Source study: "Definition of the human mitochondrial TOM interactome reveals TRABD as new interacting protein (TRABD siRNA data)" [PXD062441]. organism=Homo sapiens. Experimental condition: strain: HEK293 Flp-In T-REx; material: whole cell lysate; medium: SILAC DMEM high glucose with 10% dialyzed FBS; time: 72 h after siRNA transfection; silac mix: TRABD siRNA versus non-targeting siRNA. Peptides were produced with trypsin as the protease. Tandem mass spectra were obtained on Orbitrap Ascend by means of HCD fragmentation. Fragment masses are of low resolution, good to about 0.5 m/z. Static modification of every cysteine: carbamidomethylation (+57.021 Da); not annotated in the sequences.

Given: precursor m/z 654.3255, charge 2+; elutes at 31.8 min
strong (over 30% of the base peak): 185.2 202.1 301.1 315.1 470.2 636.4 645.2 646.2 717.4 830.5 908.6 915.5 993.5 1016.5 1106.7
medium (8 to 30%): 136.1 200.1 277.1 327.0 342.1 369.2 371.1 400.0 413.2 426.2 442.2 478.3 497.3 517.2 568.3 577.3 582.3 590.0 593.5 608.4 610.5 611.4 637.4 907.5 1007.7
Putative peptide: SNLYIAESTSGR[Label:13C(6)15N(4)]
P(correct): 0.99
Formula: C48[13C]6H88N12[15N]4O21 | Calculated monoisotopic mass: 1306.6393 Da | From protein: Large ribosomal subunit protein uL22m (MRPL22, Q9NWU5) | Residues: 132-143 | Protein's organism: Homo sapiens | Neutral mass: 1306.636 Da
Marked peaks: imm. Y (136.1), y1 (185.2), b2 (202.1), b3 (315.1), y4-17 (413.2), b4 (478.3), y9(2+) (497.3), y5 (517.2), precursor-18(2+) (645.2), y7 (717.4), y8 (830.5), y9 (993.5), y10 (1106.7)